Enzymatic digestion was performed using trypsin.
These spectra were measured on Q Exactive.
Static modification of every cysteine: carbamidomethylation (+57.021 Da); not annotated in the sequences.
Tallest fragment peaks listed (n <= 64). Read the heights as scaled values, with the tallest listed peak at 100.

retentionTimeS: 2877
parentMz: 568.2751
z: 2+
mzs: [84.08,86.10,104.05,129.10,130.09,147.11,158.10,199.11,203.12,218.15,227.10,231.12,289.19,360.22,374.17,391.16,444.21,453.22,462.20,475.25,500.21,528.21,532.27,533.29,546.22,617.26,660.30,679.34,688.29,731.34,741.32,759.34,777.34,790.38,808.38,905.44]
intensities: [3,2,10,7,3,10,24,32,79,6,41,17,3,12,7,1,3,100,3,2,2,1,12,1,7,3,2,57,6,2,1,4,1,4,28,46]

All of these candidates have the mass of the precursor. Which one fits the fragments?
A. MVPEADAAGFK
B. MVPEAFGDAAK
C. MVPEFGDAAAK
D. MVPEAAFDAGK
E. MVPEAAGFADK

MVPEFGDAAAK, option C. Matched b and y ions per candidate: 6 for A, 8 for B, 11 for C, 6 for D and 6 for E.

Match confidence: secure
Marked peaks:
- Imm-K-NH3, 84.08
- Imm-M, 104.05
- y1-H2O, 129.10
- y1-NH3, 130.09
- y1, 147.11
- internal PE-CO, 199.11
- a2, 203.12
- y2, 218.15
- internal PE, 227.10
- b2, 231.12
- y3, 289.19
- y4, 360.22
- internal PEF, 374.17
- internal FGDA, 391.16
- y9-H2O²⁺, 444.21
- y9²⁺, 453.22
- y5, 475.25
- y6, 532.27
- internal PEFGD, 546.22
- internal PEFGDA, 617.26
- y7, 679.34
- y8-H2O, 790.38
- y8, 808.38
- y9, 905.44